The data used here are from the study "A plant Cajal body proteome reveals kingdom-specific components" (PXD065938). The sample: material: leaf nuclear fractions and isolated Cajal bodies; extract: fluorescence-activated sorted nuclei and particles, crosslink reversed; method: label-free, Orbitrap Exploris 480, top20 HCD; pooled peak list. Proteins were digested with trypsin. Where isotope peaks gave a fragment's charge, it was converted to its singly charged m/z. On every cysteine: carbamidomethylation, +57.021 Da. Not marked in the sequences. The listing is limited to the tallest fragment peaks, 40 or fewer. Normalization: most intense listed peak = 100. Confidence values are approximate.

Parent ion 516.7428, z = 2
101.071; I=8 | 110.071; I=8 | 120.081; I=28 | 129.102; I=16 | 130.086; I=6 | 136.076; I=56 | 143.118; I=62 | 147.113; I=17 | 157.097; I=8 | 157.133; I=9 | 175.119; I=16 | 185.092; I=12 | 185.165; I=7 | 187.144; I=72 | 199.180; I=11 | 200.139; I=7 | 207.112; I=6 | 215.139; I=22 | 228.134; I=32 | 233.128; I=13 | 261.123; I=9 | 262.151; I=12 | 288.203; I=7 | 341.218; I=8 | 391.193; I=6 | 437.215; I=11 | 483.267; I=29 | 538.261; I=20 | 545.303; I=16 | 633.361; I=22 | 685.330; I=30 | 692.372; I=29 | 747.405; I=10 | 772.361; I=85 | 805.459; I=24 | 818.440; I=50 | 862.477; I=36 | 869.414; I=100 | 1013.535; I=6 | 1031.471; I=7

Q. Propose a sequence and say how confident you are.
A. YPSFFESR, probability 99%

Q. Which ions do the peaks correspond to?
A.
y1 175.119
y2 262.151
y3 391.193
y4 538.261
y5 685.330
y6 772.361
y7 869.414
b2 261.123
a2 233.128
PS-CO internal 157.097
PS internal 185.092
imm. F 120.081
imm. Y 136.076

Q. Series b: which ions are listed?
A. b2.

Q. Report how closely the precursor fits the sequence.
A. The mass error is -0.2 ppm, as the calculated m/z is 516.7429.

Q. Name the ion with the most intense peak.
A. m/z 869.414 is labelled y7, which refers to the last 7 residues (PSFFESR), charge 1+.